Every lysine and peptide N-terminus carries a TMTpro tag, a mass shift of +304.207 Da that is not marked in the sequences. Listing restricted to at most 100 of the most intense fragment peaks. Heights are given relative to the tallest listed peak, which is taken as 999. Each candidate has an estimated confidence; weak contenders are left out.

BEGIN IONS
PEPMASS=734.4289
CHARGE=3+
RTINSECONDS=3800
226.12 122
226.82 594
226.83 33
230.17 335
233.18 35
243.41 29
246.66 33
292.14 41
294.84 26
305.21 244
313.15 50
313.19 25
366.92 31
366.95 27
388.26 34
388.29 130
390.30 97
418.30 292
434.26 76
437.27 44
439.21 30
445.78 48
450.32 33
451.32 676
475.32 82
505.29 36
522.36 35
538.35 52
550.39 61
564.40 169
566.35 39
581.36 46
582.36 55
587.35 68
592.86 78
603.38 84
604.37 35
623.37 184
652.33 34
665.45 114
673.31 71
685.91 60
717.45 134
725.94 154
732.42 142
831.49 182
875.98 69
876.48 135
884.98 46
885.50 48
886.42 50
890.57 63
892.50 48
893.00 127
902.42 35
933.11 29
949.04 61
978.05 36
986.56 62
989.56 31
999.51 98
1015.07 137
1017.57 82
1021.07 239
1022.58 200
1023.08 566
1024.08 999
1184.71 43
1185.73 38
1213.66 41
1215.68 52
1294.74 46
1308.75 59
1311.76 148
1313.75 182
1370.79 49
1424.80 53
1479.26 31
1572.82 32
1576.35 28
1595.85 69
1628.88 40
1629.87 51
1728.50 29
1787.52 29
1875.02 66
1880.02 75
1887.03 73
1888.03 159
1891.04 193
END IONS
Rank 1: LGQEVWKEGDK - 0.99
Calculated mass: 2200.2674 Da; Precursor error: -1.1 ppm; Intensity explained: 27%; Cleavages seen: 9 of 10
Peak annotations:
305.21,tag ion
390.30,a1
418.30,b1
451.32,y1
475.32,b2
566.35,y2
592.86,y5^2
603.38,b3
623.37,y3
685.91,y6^2
732.42,b4
831.49,b5
875.98,b10^2
876.48,b10^2+i
892.50,y10^2
1017.57,b6
1184.71,y5
1370.79,y6

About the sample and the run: Protein cleavage by trypsin. What were the spectra measured on? Orbitrap Fusion Lumos.